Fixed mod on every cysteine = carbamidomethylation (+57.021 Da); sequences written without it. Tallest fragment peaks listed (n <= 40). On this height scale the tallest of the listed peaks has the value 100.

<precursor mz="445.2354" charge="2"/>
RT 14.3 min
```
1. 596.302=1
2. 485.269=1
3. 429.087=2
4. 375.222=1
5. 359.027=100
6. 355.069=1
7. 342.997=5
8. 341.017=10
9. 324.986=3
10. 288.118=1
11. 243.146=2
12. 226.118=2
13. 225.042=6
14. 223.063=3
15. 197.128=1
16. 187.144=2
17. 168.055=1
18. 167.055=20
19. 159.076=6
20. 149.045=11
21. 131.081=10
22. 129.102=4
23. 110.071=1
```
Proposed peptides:
#1 SAELNKEV 25%
Peak labels: 375.22 = y3; 159.08 = b2; 288.12 = b3; 131.08 = a2

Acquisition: The digestion used trypsin. Which instrument and fragmentation? Q Exactive and HCD.